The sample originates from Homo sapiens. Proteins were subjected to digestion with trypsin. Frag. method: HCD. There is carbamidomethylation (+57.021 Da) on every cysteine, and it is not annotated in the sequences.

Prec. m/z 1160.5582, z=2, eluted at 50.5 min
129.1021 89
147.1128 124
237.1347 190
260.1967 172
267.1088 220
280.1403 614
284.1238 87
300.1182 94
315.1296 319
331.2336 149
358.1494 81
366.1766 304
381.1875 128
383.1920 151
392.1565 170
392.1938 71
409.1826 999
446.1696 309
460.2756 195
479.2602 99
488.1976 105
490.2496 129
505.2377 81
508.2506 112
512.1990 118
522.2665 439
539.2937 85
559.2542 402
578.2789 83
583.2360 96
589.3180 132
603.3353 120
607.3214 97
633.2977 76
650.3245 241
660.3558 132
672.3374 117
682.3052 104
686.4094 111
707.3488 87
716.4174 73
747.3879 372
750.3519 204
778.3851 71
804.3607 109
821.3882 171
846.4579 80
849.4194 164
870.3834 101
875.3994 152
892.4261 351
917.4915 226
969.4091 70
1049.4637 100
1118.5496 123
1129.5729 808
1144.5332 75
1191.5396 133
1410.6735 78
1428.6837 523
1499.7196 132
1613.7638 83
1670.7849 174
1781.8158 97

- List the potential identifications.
  * (+43.01)-VHELQGNAPSDPDAVSAEEALK - firm

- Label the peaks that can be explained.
  147.1128 is y1, 260.1967 is y2, 331.2336 is y3, 460.2756 is y4, 589.3180 is y5, 660.3558 is y6, 747.3879 is y7, 846.4579 is y8, 917.4915 is y9, 1129.5729 is y11, 1428.6837 is y14, 1499.7196 is y15, 1613.7638 is y16, 1670.7849 is y17, 280.1403 is b2, 409.1826 is b3, 522.2665 is b4, 650.3245 is b5, 707.3488 is b6, 821.3882 is b7, 892.4261 is b8, 1191.5396 is b11, 129.1021 is y1-H2O, 1410.6735 is y14-H2O, 1781.8158 is y18-NH3, 633.2977 is b5-NH3, 804.3607 is b7-NH3, 875.3994 is b8-NH3, 381.1875 is a3, 267.1088 is internal-HE, 284.1238 is internal-PDA, 300.1182 is internal-PSD, 383.1920 is internal-PDAV, 508.2506 is internal-HELQ, 512.1990 is internal-PSDPD, 583.2360 is internal-PSDPDA

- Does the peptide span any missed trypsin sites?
  No site was missed.